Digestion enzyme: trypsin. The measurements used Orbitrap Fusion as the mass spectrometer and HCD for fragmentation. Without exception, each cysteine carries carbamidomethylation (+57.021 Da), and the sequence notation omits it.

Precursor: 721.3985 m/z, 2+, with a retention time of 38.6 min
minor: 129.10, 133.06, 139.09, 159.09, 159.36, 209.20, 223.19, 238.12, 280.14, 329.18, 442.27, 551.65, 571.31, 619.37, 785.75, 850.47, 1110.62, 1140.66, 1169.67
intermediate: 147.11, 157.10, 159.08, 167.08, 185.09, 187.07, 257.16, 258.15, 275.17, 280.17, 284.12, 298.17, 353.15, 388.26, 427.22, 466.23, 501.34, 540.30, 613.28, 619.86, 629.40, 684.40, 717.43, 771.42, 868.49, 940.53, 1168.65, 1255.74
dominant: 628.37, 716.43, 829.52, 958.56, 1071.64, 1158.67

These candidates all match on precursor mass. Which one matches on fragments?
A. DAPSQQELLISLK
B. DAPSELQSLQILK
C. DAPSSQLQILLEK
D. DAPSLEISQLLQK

D; DAPSLEISQLLQK.

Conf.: confident
Peak identities:
628.37	y11^2
958.56	y8
829.52	y7
716.43	y6
1158.67	y10
1071.64	y9
427.22	internal-PSLE
185.09	internal-PS
280.17	internal-PSL-18
388.26	y3
501.34	y4
275.17	y2
1255.74	y11
540.30	internal-PSLEI
353.15	b4-18
147.11	y1
466.23	b5-18
629.40	y5
159.08	a2
298.17	internal-PSL
167.08	internal-PS-18
157.10	internal-PS-28
258.15	y2-17
284.12	b3
613.28	b6
257.16	y2-18
187.07	b2
1140.66	y10-18
619.37	y11-18^2
442.27	internal-ISQL
329.18	internal-ISQ
129.10	y1-18